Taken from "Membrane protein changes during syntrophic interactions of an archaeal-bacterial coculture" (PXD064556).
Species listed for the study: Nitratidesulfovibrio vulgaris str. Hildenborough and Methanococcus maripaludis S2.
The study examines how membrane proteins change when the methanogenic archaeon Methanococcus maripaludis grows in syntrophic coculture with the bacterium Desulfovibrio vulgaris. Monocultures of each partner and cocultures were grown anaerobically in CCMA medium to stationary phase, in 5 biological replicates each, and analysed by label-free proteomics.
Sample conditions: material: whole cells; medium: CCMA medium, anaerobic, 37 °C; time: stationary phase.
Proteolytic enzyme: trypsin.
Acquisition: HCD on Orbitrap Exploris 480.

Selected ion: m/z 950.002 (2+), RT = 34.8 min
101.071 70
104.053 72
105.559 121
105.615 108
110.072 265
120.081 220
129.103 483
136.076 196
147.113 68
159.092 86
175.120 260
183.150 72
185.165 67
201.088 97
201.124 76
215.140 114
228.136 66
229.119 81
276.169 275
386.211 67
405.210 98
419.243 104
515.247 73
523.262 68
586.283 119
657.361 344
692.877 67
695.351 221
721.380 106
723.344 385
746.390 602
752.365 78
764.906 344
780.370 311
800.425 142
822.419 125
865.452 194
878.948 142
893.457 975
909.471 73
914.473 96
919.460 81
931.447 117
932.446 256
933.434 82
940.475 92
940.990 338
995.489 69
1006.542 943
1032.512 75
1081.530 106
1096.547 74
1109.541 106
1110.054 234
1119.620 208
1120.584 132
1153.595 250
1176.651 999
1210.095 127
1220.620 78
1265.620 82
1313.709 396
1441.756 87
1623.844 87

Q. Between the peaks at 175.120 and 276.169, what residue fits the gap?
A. The interval measures 101.049 and matches threonine (T), residue mass 101.048.

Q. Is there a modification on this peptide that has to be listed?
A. Modifications to report: none.

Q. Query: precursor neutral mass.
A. It is 1897.989 Da, since (m/z − 1.00728) × 2 gives that value.

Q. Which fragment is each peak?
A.
y1 +R 175.120
y2 +T 276.169
y3 +E 405.210
y6 +PMI 746.390
y9 +IIF 1119.620
y10 +G 1176.651
y11 +H 1313.709
y11^2 657.361
y12^2 +A 692.877
y13 +G 1441.756
y13^2 721.380
y14^2 +S 764.906
y15^2 +D 822.419
y16^2 +L 878.948
y17^2 +A 914.473
b6 515.247
b7 +A 586.283
b8 +H 723.344
b9 +G 780.370
b10 +I 893.457
b11 +I 1006.542
b12 +F 1153.595
b16 1623.844
a8 695.351
a10 865.452
prec-18^2 940.990
int(LD-28) 201.124
int(LD) 229.119
Imm-M 104.053
Imm-H 110.072
Imm-F 120.081

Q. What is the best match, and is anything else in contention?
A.
1. AALDSGAHGIIFPMIETR | almost certain, 99%

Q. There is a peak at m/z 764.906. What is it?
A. What appears at m/z 764.906 is y14^2, namely the last 14 residues (SGAHGIIFPMIETR), charge 2+.